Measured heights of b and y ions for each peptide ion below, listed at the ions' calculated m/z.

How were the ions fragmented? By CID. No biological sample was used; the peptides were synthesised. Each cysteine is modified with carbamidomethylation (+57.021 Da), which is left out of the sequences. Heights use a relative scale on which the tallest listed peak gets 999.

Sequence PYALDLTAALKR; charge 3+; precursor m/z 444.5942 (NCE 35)
152.111	1	y2^2+
175.119	33	y1
208.653	10	y3^2+
244.171	36	y4^2+
261.123	142	b2
279.690	72	y5^2+
303.214	56	y2
330.214	85	y6^2+
332.160	70	b3
386.756	200	y7^2+
416.298	102	y3
444.269	1	y8^2+
487.335	175	y4
500.811	160	y9^2+
536.330	999	y10^2+
558.372	187	y5
560.271	132	b5
579.332	2	b11^2+
617.861	844	y11^2+
659.420	104	y6
673.356	60	b6
772.504	24	y7
774.403	16	b7
845.440	11	b8
887.531	34	y8
916.477	10	b9
1000.615	6	y9
1029.562	2	b10
1071.652	1	y10

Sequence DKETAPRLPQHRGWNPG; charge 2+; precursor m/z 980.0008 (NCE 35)
287.135	2	y3
373.172	3	b3
456.251	4	b8^2+
473.214	1	y4
474.219	2	b4
476.231	2	y8^2+
524.757	2	y9^2+
530.236	2	y5
545.257	11	b5
568.807	1	b10^2+
581.299	4	y10^2+
637.336	3	b11^2+
642.309	5	b6
659.350	5	y11^2+
686.337	27	y6
707.876	76	y12^2+
715.387	22	b12^2+
743.395	52	y13^2+
743.897	52	b13^2+
793.919	266	y14^2+
798.410	30	b7
823.396	30	y7
836.937	54	b14^2+
858.440	57	y15^2+
893.958	101	b15^2+
911.495	24	b8
922.487	999	y16^2+
942.485	51	b16^2+
951.454	24	y8
1008.547	2	b9
1048.507	99	y9
1136.606	21	b10
1161.591	55	y10
1273.665	17	b11
1317.692	1	y11
1414.745	5	y12
1429.766	5	b12
1485.782	1	y13
1486.787	1	b13
1586.830	2	y14
1672.867	1	b14
1715.872	1	y15
1843.967	1	y16

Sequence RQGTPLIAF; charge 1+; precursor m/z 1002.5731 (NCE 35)
285.167	27	b2
342.188	36	b3
350.207	25	y3
443.236	178	b4
463.292	15	y4
540.289	23	b5
560.344	118	y5
653.373	154	b6
661.392	23	y6
718.413	11	y7
766.457	336	b7
837.494	999	b8
846.472	92	y8

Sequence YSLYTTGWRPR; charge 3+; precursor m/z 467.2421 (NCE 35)
175.119	6	y1
251.103	117	b2
272.172	2	y2
307.680	2	y4^2+
336.190	11	y5^2+
364.187	10	b3
386.714	20	y6^2+
428.273	3	y3
437.238	87	y7^2+
518.770	236	y8^2+
527.250	8	b4
575.312	999	y9^2+
613.304	1	b10^2+
618.828	322	y10^2+
628.298	2	b5
671.374	1	y5
729.345	1	b6
786.367	1	b7
873.469	1	y7
972.446	1	b8
1036.532	1	y8

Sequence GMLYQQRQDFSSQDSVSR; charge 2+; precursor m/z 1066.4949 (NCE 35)
302.153	2	b3
361.219	14	y3
448.251	621	y4
465.217	8	b4
506.738	4	y9^2+
563.278	40	y5
564.252	9	y10^2+
593.275	4	b5
628.281	4	y11^2+
634.298	3	b10^2+
677.814	2	b11^2+
691.337	28	y6
706.332	17	y12^2+
721.330	17	b12^2+
721.334	17	b6
770.361	10	y13^2+
778.369	78	y7
785.359	7	b13^2+
834.390	16	y14^2+
842.873	21	b14^2+
865.401	121	y8
877.435	93	b7
886.389	9	b15^2+
915.922	40	y15^2+
935.923	3	b16^2+
972.464	18	y16^2+
979.439	13	b17^2+
1005.493	49	b8
1012.469	987	y9
1037.984	13	y17^2+
1120.520	999	b9
1127.496	107	y10
1255.555	81	y11
1267.589	86	b10
1354.621	37	b11
1411.656	14	y12
1441.653	18	b12
1539.715	3	y13
1569.711	36	b13
1667.773	56	y14
1684.738	584	b14
1771.770	14	b15
1830.837	2	y15
1870.839	15	b16
1957.871	19	b17

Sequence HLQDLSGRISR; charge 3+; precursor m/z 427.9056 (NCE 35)
126.079	1	b2^2+
175.119	86	y1
188.121	3	y3^2+
190.108	5	b3^2+
251.150	201	b2
262.151	13	y2
266.172	10	y4^2+
294.682	12	y5^2+
304.164	201	b5^2+
338.198	20	y6^2+
347.680	12	b6^2+
375.235	37	y3
379.209	13	b3
394.741	999	y7^2+
452.254	70	y8^2+
454.241	24	b8^2+
494.236	250	b4
510.783	14	b9^2+
516.283	787	y9^2+
554.299	90	b10^2+
572.825	442	y10^2+
588.358	9	y5
607.320	17	b5
675.390	16	y6
694.352	3	b6
751.373	2	b7
788.474	1	y7
903.501	2	y8

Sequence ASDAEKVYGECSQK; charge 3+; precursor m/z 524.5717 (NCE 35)
159.076	30	b2
261.621	6	y4^2+
274.103	24	b3
275.171	6	y2
301.643	2	b6^2+
326.142	8	y5^2+
345.140	22	b4
351.177	12	b7^2+
354.653	25	y6^2+
362.203	15	y3
432.709	27	b8^2+
436.184	67	y7^2+
461.219	9	b9^2+
474.183	18	b5
485.719	11	y8^2+
522.234	1	y4
549.766	22	y9^2+
602.278	12	b6
605.756	23	b11^2+
614.287	125	y10^2+
649.806	186	y11^2+
701.346	51	b7
707.319	999	y12^2+
708.298	164	y6
713.301	16	b13^2+
750.835	139	y13^2+
864.410	16	b8
871.361	24	y7
921.431	5	b9
970.430	1	y8
1050.474	2	b10

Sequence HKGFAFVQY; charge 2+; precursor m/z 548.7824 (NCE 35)
182.081	72	y1
266.161	53	b2
271.148	3	b5^2+
310.140	208	y2
323.183	5	b3
344.682	30	b6^2+
394.216	198	b7^2+
409.208	253	y3
458.245	999	b8^2+
470.251	90	b4
480.253	2	y8^2+
541.288	61	b5
556.277	26	y4
627.314	47	y5
688.357	254	b6
774.382	3	y6
787.425	815	b7
831.404	43	y7
915.484	139	b8
959.499	26	y8

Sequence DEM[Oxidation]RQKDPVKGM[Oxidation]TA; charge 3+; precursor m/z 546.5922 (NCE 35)
191.103	8	y2
245.077	15	b2
262.131	1	y5^2+
274.610	2	b4^2+
338.138	35	y3
360.191	77	y7^2+
392.112	6	b3
395.159	11	y4
402.687	66	b6^2+
417.705	14	y8^2+
460.201	999	b7^2+
481.752	12	y9^2+
508.727	103	b8^2+
523.254	77	y5
558.261	14	b9^2+
622.309	33	b10^2+
622.323	33	y6
623.832	15	y11^2+
650.819	3	b11^2+
676.272	37	b5
697.350	26	y12^2+
719.376	454	y7
724.337	37	b12^2+
774.861	11	b13^2+
804.367	30	b6
834.403	55	y8
919.394	41	b7
962.498	1	y9
1115.515	1	b9

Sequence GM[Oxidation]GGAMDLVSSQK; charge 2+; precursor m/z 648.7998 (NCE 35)
205.064	63	b2
262.086	29	b3
275.171	32	y2
319.107	30	b4
331.198	1	y6^2+
362.203	244	y3
388.711	2	y7^2+
390.144	122	b5
449.235	999	y4
454.231	22	y8^2+
489.750	12	y9^2+
518.261	16	y10^2+
521.185	140	b6
546.771	66	y11^2+
548.304	346	y5
620.289	68	y12^2+
636.212	105	b7
661.388	247	y6
749.296	237	b8
776.415	648	y7
848.364	409	b9
907.455	689	y8
935.396	126	b10
978.492	170	y9
1022.428	32	b11
1035.514	175	y10
1092.535	923	y11
1150.487	68	b12

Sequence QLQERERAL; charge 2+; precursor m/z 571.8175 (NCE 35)
203.139	45	y2
242.150	69	b2
322.696	315	y5^2+
328.180	2	b5^2+
359.240	552	y3
370.208	62	b3
387.217	37	y6^2+
392.701	13	b6^2+
451.246	103	y7^2+
470.752	753	b7^2+
488.283	391	y4
499.251	104	b4
506.270	999	b8^2+
644.384	384	y5
655.352	85	b5
773.426	28	y6
784.395	365	b6
901.485	41	y7
940.496	1	b7
1011.533	1	b8
1014.569	2	y8

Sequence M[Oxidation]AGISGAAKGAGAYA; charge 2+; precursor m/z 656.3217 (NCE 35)
219.080	45	b2
253.118	88	y2
276.101	54	b3
319.169	4	y7^2+
324.155	8	y3
381.177	35	y4
389.185	102	b4
390.206	18	y9^2+
402.208	11	b9^2+
430.718	16	b10^2+
452.214	26	y5
462.233	11	y11^2+
466.237	4	b11^2+
476.217	65	b5
494.748	17	b12^2+
509.235	48	y6
530.266	181	b13^2+
533.239	62	b6
547.285	70	y13^2+
582.804	63	y14^2+
604.276	79	b7
611.798	999	b14^2+
637.330	110	y7
675.313	47	b8
708.367	103	y8
779.405	45	y9
803.408	72	b9
836.426	159	y10
860.429	29	b10
923.458	400	y11
931.467	114	b11
988.488	21	b12
1036.542	28	y12
1059.525	225	b13
1093.564	63	y13
1164.601	2	y14